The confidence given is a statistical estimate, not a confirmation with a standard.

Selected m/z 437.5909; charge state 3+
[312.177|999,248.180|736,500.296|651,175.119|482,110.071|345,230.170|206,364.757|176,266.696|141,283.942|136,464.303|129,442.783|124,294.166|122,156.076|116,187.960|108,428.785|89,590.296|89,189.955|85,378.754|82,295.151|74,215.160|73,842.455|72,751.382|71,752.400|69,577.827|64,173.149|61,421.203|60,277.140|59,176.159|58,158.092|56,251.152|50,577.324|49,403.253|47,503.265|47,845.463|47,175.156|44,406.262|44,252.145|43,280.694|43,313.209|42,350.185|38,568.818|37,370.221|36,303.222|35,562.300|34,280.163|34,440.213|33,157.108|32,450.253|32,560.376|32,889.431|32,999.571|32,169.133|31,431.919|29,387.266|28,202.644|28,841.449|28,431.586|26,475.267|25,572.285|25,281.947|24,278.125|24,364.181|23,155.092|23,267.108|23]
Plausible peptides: {"[TMT6plex]-AK[TMT6plex]PEDHR": "80%", "something unlisted": "20%"}
Measured neutral mass: 1309.751 Da
Peak assignments:
- 312.177: y2+
- 500.296: b5++
- 175.119: y1+
- 110.071: imm H
- 230.170: intact tag
- 442.783: b4++
- 294.166: y2-H2O+
- 295.151: y2-NH3+
- 158.092: y1-NH3+
- 157.108: y1-H2O+
- 431.919: parent-NH3+++
- 431.586: parent-H2O+++

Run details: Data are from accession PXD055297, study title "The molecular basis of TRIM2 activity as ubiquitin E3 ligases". The study's record names Homo sapiens and Mus musculus. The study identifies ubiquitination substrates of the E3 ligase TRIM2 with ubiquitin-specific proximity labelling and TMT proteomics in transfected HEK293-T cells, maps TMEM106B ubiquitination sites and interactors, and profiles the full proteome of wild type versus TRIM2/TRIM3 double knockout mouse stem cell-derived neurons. Peptides were generated by digestion with trypsin. Note that fragmentation was by HCD.